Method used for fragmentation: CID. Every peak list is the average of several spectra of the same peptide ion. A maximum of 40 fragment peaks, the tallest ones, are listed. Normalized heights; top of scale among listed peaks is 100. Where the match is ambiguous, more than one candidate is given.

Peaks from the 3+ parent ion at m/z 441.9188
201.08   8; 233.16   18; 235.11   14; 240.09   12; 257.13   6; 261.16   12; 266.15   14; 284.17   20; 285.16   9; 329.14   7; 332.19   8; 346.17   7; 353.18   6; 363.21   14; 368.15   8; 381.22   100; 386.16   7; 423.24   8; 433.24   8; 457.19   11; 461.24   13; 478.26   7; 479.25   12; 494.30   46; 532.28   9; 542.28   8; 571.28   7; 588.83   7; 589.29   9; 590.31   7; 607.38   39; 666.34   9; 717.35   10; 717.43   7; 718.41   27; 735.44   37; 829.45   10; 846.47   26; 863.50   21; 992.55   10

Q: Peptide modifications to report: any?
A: None.

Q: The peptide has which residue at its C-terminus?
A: Lysine, K.

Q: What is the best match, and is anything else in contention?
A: FLAEQQLLPHK 99%

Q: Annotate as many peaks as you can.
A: 201.08 (internal AE) | 233.16 (a2) | 235.11 (internal PH) | 261.16 (b2) | 266.15 (y2-H2O) | 284.17 (y2) | 285.16 (y2 isotope) | 329.14 (internal AEQ) | 332.19 (b3) | 363.21 (y3-H2O) | 368.15 (internal EQQ-H2O) | 381.22 (y3) | 386.16 (internal EQQ) | 433.24 (a4) | 457.19 (internal AEQQ) | 461.24 (b4) | 494.30 (y4) | 532.28 (y9(2+)) | 571.28 (b5-H2O) | 588.83 (y10(2+)) | 589.29 (b5) | 607.38 (y5) | 717.35 (b6) | 718.41 (y6-NH3) | 735.44 (y6) | 846.47 (y7-NH3) | 863.50 (y7) | 992.55 (y8)

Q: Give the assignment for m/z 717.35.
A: The ion b6 gives the peak at m/z 717.35; it corresponds to the first 6 residues (FLAEQQ), charge 1+.

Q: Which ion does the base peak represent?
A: Peak m/z 381.22 -> y3: the last 3 residues (PHK), charge 1+.

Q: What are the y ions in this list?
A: y2, y3, y4, y5, y6, y7, y8, y9 and y10.